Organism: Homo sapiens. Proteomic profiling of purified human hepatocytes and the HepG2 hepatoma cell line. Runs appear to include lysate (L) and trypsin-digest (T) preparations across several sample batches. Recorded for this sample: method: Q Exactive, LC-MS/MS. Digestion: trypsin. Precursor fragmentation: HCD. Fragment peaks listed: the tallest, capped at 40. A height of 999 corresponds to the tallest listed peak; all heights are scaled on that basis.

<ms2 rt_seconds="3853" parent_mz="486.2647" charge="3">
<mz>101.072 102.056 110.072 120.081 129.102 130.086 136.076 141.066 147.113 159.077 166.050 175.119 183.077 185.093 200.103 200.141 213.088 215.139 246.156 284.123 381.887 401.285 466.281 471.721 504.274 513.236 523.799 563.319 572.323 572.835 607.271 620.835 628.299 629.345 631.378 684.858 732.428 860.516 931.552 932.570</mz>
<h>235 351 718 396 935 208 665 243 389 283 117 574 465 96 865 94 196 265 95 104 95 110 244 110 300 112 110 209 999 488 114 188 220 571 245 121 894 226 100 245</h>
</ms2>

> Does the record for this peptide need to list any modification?
No reportable modification.

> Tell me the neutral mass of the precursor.
1455.772 Da, found by subtracting 1.00728 from the m/z and multiplying the difference by 3.

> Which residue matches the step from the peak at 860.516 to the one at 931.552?
Gap: 71.036 | Match: alanine (A) | Residue mass: 71.037

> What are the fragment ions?
175.12 y1 +R, 401.29 y3 +LI, 631.38 y5 +TE, 732.43 y6 +T, 860.52 y7 +K, 931.55 y8 +A, 466.28 y8 2+, 523.80 y9 2+ +D, 572.32 y10 2+ +P, 381.89 y10 3+, 629.35 y11 2+ +N, 200.10 b2 +AQ, 563.32 y10-H2O 2+, 620.84 y11-NH3 2+, 684.86 y12-NH3 2+, 183.08 b2-NH3, 185.09 int(PD-CO), 200.14 int(AK), 213.09 int(PD), 284.12 int(PDA), 101.07 immonium Q, 102.06 immonium E

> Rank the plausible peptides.
#1 AQNPDAKTTELIR - 99%